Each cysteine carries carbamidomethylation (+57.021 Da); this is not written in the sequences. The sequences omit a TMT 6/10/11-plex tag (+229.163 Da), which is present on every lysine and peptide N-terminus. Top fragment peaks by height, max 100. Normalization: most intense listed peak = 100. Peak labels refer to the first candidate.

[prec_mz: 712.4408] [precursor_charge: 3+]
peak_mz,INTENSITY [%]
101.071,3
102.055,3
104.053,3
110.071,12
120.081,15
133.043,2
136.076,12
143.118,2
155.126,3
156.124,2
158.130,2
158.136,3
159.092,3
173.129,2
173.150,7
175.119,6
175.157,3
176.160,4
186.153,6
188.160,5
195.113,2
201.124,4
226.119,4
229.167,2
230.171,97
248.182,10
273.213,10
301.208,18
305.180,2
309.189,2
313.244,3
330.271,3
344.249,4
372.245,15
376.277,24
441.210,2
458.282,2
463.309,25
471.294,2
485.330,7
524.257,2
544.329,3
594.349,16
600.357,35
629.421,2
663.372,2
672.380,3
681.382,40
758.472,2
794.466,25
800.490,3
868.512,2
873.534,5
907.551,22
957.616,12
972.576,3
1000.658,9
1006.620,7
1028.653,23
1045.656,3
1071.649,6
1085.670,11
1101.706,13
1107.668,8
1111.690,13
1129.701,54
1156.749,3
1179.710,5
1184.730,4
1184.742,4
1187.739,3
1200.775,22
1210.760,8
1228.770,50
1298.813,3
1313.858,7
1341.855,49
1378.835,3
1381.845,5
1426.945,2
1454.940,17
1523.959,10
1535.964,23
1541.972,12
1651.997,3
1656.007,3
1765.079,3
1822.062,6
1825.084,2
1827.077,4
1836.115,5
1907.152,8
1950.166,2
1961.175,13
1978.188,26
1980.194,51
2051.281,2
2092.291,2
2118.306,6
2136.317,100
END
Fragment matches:
* 376.277 = y1
* 463.309 = y2
* 594.349 = y3
* 681.382 = y4
* 794.466 = y5
* 907.551 = y6
* 1006.620 = y7
* 1107.668 = y8
* 1535.964 = y10
* 301.208 = b1
* 372.245 = b2
* 485.330 = b3
* 600.357 = b4
* 957.616 = b5
* 1028.653 = b6
* 1129.701 = b7
* 1228.770 = b8
* 1341.855 = b9
* 1454.940 = b10
* 1541.972 = b11
* 663.372 = y4-H2O
* 873.534 = y12-H2O²⁺
* 1111.690 = b7-H2O
* 1210.760 = b8-H2O
* 1523.959 = b11-H2O
* 273.213 = a1
* 344.249 = a2
* 1000.658 = a6
* 1101.706 = a7
* 1200.775 = a8
* 1313.858 = a9
* 1426.945 = a10
* 173.129 = int. TV-CO
* 201.124 = int. TV
* 544.329 = int. DKA
* 629.421 = int. KATV
* 104.053 = imm M
* 230.171 = whole tag
Plausible peptides:
- AALDKATVLLSMSK: firm, 99%
PTMs: only the fixed ones | Chemical formula: C87[13C]12H174N19[15N]3O26S | Calculated monoisotopic mass: 2134.3004 Da | Error: +0.1 ppm | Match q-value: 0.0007 | Species: Homo sapiens | Observed mass: 2134.301 Da | Residues the ladder does not order: none

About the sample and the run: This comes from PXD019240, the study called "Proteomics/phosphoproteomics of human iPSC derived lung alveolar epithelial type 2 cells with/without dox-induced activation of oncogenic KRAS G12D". Taxon: Homo sapiens. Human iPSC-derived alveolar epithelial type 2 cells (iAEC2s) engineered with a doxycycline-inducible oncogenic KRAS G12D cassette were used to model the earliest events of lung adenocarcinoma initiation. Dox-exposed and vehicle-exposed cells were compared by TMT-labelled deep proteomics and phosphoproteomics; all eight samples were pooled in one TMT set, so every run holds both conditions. The sample: strain: iPSC line with NKX2-1 GFP and SFTPC tdTomato reporters; material: iPSC-derived alveolar epithelial type 2 cells; genotype: doxycycline-inducible KRAS G12D in AAVS1; extract: whole proteome; tmt mix: doxycycline vs vehicle. The proteins underwent trypsin digestion. Instrument used: Q Exactive HF-X. These are deconvoluted peaks, so an ion of higher charge, the precursor included, can appear at its 1+ m/z.